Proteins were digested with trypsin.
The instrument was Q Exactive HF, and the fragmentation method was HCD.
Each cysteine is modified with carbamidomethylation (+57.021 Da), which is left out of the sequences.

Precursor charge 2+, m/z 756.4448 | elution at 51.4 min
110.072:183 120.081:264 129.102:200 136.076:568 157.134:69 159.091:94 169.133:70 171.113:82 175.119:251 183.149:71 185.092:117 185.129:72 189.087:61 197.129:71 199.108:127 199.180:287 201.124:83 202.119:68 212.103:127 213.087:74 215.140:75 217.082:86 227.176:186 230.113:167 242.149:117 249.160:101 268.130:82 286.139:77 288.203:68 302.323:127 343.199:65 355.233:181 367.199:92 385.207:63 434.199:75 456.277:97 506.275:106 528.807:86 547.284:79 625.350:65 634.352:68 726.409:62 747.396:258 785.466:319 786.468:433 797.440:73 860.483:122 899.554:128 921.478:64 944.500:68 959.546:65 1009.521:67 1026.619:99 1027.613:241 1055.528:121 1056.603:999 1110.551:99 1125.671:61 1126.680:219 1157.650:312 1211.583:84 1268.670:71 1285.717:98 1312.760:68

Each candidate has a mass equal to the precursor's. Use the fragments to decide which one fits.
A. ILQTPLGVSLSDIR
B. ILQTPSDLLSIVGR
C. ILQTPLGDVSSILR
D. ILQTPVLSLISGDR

Chosen: D (ILQTPVLSLISGDR).

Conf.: almost certain
Peak assignments: 175.12 is y1, 434.20 is y4, 547.28 is y5, 747.40 is y7, 860.48 is y8, 959.55 is y9, 1056.60 is y10, 528.81 is y10++, 1157.65 is y11, 1285.72 is y12, 227.18 is b2, 355.23 is b3, 456.28 is b4, 1268.67 is y12-NH3, 634.35 is y12-H2O++, 199.18 is a2, 343.20 is internal-LQT